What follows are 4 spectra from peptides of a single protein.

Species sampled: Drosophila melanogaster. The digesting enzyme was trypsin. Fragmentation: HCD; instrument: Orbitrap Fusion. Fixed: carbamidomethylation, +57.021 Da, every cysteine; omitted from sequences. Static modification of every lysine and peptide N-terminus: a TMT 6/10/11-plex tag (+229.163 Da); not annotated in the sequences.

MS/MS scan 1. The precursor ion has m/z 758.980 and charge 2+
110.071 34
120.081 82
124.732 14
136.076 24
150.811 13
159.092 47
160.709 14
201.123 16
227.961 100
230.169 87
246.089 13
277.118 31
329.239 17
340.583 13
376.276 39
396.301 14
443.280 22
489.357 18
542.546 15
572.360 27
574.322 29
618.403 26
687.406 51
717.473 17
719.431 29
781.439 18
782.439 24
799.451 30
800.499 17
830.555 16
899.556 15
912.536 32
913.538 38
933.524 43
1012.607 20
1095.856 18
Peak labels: 376.276 [y1], 489.357 [y2], 618.403 [y3], 717.473 [y4], 830.555 [y5], 329.239 [b1], 443.280 [b2], 574.322 [b3], 687.406 [b4], 899.556 [b6], 230.169 [intact tag]
Peptide: VNMLIVELK
Estimated confidence: 0.99

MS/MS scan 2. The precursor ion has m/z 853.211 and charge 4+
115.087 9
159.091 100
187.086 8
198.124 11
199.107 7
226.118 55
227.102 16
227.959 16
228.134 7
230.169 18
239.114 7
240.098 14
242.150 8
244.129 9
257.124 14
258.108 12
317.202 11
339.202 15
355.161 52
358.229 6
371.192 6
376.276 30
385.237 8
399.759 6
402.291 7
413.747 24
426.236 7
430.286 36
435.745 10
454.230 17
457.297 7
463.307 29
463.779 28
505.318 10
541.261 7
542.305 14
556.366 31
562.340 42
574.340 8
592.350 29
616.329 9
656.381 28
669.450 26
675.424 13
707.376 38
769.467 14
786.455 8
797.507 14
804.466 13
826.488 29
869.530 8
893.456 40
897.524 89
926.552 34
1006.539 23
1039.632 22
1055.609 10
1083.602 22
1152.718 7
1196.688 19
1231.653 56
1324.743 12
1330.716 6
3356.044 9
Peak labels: 376.276 [y1], 463.307 [y2], 592.350 [y3], 707.376 [y4], 893.456 [y5], 1006.539 [y6], 1231.653 [y8], 616.329 [y8^2+], 1330.716 [y9], 317.202 [b1], 430.286 [b2], 656.381 [b4], 769.467 [b5], 826.488 [b6], 897.524 [b7], 1083.602 [b8], 1196.688 [b9], 1324.743 [b10], 574.340 [y3-H2O], 402.291 [a2], 869.530 [a7], 1055.609 [a8], 198.124 [PQ-CO internal], 199.107 [PE-CO internal], 226.118 [PQ internal], 227.102 [PE internal], 228.134 [QV internal], 240.098 [EQ-H2O internal], 242.150 [LQ internal], 257.124 [QQ internal], 258.108 [EQ internal], 339.202 [PQL internal], 355.161 [PEQ internal], 371.192 [ELGA internal], 454.230 [PEQV internal], 159.091 [W immonium], 230.169 [intact tag]
Peptide: SIPELGAWLQQSSPEQVVPQLWDESK
Estimated confidence: 0.90

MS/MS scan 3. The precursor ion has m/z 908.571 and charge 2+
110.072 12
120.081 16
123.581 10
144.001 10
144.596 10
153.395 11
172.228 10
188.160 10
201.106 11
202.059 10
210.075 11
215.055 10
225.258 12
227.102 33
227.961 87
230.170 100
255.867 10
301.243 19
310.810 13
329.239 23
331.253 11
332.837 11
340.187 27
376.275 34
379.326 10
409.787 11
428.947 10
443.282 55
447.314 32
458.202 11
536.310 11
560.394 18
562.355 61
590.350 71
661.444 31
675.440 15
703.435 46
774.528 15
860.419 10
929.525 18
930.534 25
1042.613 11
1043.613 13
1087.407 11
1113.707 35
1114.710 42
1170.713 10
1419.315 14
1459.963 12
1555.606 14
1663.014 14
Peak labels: 376.275 [y1], 447.314 [y2], 560.394 [y3], 661.444 [y4], 774.528 [y5], 1113.707 [y8], 329.239 [b1], 443.282 [b2], 590.350 [b3], 703.435 [b4], 929.525 [b6], 1042.613 [b7], 301.243 [a1], 562.355 [a3], 675.440 [a4], 227.102 [PE internal], 340.187 [LPE internal], 120.081 [F immonium], 230.170 [intact tag], 1043.613 [b7 M+1], 1114.710 [y8 M+1]
Peptide: VNFLPEIITLAK
Estimated confidence: 0.99

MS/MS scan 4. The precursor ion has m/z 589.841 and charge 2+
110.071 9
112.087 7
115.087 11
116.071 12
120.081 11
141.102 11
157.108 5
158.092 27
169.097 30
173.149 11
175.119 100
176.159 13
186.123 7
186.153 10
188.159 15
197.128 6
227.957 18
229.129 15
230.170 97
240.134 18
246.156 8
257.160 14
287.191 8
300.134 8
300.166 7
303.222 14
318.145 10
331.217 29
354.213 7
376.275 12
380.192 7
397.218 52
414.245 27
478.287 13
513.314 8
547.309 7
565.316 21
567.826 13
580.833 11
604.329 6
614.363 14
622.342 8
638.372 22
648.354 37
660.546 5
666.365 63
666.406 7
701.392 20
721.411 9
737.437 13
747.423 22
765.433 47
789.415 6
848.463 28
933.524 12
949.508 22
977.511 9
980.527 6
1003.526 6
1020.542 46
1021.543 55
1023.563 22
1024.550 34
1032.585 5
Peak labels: 175.119 [y1], 246.156 [y2], 414.245 [y4], 513.314 [y5], 257.160 [y5^2+], 614.363 [y6], 701.392 [y7], 848.463 [y8], 331.217 [b1], 478.287 [b2], 565.316 [b3], 666.365 [b4], 765.433 [b5], 933.524 [b7], 157.108 [y1-H2O], 158.092 [y1-NH3], 229.129 [y2-NH3], 300.166 [y3-NH3], 397.218 [y4-NH3], 547.309 [b3-H2O], 648.354 [b4-H2O], 747.423 [b5-H2O], 303.222 [a1], 638.372 [a4], 737.437 [a5], 580.833 [prec-H2O^2+], 141.102 [PA-CO internal], 169.097 [PA internal], 197.128 [VP internal], 240.134 [PAA internal], 112.087 [R-NH3 immonium], 120.081 [F immonium], 230.170 [intact tag]
Peptide: TFSTVPAAR
Estimated confidence: 0.99

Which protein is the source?
Dynein heavy chain, cytoplasmic (Dhc64C, P37276).